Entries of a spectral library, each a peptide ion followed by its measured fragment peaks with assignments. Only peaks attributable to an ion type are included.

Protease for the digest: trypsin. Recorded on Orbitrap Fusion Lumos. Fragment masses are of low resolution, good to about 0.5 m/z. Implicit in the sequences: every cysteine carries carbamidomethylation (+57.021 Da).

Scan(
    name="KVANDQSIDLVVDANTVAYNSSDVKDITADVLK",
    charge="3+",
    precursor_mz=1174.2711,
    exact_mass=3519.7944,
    msms={129.11: (788, "y1-18"), 136.07: (443, "imm(Y)"), 147.15: (395, "y1"), 200.14: (324, "a2"), 228.25: (256, "b2"), 260.19: (621, "y2"), 359.29: (543, "y3"), 413.31: (400, "b4"), 474.34: (373, "y4"), 511.31: (283, "b5-17"), 528.33: (498, "b5"), 592.52: (261, "b11^2"), 646.44: (420, "y6"), 753.25: (258, "y14^2"), 759.58: (345, "y7"), 842.88: (381, "b16^2"), 870.04: (999, "y16^2"), 919.46: (323, "y17^2"), 971.39: (361, "b9"), 1084.59: (382, "b10"), 1183.54: (424, "b11")}
)
Confidence: near certain

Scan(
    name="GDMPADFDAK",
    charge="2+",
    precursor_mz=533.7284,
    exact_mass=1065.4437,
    msms={104.17: (589, "imm(M)"), 129.24: (77, "y1-18"), 145.13: (35, "a2"), 147.24: (67, "y1"), 173.14: (63, "b2"), 200.22: (27, "y2-18"), 218.27: (303, "y2"), 286.18: (64, "b3-18"), 304.14: (27, "b3"), 333.27: (76, "y3"), 382.36: (658, "y7^2"), 447.88: (60, "y8^2"), 480.30: (142, "y4"), 595.34: (174, "y5"), 596.28: (14, "y5 isotope"), 666.38: (286, "y6"), 667.37: (22, "y6 isotope"), 745.46: (46, "y7-18"), 763.41: (999, "y7"), 764.39: (111, "y7 isotope"), 894.43: (40, "y8")}
)
Confidence: near certain

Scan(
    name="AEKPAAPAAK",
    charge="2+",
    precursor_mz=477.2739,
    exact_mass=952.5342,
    msms={129.09: (999, "y1-18"), 147.10: (64, "y1"), 173.10: (97, "a2"), 218.22: (37, "y2"), 240.17: (238, "b5-18^2"), 311.25: (33, "b3-18"), 313.21: (66, "y7^2"), 377.36: (190, "y8^2"), 386.28: (288, "y4"), 387.35: (17, "y4 isotope"), 408.29: (45, "b4-18"), 457.26: (78, "y5"), 479.30: (77, "b5-18"), 497.28: (34, "b5"), 528.39: (75, "y6"), 568.48: (26, "b6"), 607.43: (34, "y7-18"), 625.43: (988, "y7"), 626.34: (98, "y7 isotope"), 753.51: (72, "y8"), 754.42: (10, "y8 isotope"), 807.53: (14, "b9")}
)
Confidence: near certain

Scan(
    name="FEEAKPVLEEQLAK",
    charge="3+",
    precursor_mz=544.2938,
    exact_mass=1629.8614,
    msms={120.17: (999, "imm(F)"), 129.14: (609, "y1-18"), 147.07: (107, "y1"), 200.17: (110, "y2-18"), 218.20: (69, "y2"), 249.21: (422, "a2"), 277.18: (194, "b2"), 331.30: (45, "y3"), 459.33: (68, "y4"), 588.33: (92, "y5"), 589.38: (32, "y5 isotope"), 678.32: (94, "y12^2"), 717.37: (102, "y6"), 801.39: (52, "b7"), 830.52: (102, "y7"), 831.60: (69, "y7 isotope"), 1026.56: (240, "y9")}
)
Confidence: near certain

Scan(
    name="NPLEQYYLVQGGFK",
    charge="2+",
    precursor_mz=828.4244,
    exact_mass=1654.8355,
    msms={120.18: (235, "imm(F)"), 129.08: (334, "y1-18"), 136.13: (202, "imm(Y)"), 147.16: (319, "y1"), 195.10: (253, "b2-17"), 212.18: (676, "b2"), 294.30: (184, "y2"), 307.24: (440, "b3-18"), 308.22: (972, "b3-17"), 325.26: (999, "b3"), 351.26: (174, "y3"), 408.28: (907, "y4"), 426.32: (147, "a4"), 437.29: (406, "b4-17"), 454.25: (490, "b4"), 518.26: (280, "y5-18"), 536.35: (879, "y5"), 537.20: (153, "y5 isotope"), 565.32: (218, "b5-17"), 582.42: (164, "b5"), 635.41: (879, "y6"), 728.41: (142, "b6-17"), 745.40: (198, "b6"), 748.46: (578, "y7"), 771.39: (234, "y13^2"), 819.60: (174, "p-18^2"), 911.53: (787, "y8"), 912.44: (227, "y8 isotope"), 1074.58: (765, "y9"), 1075.69: (203, "y9 isotope"), 1185.63: (261, "y10-17"), 1202.68: (491, "y10"), 1331.67: (374, "y11")}
)
Confidence: near certain

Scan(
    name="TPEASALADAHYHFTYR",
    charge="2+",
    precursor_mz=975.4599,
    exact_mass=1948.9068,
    msms={171.08: (578, "a2"), 175.21: (772, "y1"), 199.20: (708, "b2"), 328.10: (999, "b3"), 338.19: (331, "y2"), 371.21: (435, "a4"), 399.32: (766, "b4"), 439.29: (742, "y3"), 468.22: (299, "b5-18"), 486.20: (483, "b5"), 539.29: (716, "b6-18"), 557.26: (655, "b6"), 569.36: (303, "y4-17"), 586.31: (853, "y4"), 587.44: (312, "y4 isotope"), 640.71: (369, "y10^2"), 642.36: (292, "a7"), 652.31: (369, "b7-18"), 670.35: (302, "b7"), 723.34: (954, "y5"), 776.73: (334, "y13^2"), 812.38: (831, "y14^2"), 886.47: (710, "y6"), 1023.45: (589, "y7"), 1094.52: (743, "y8"), 1209.57: (417, "y9"), 1280.66: (348, "y10")}
)
Confidence: near certain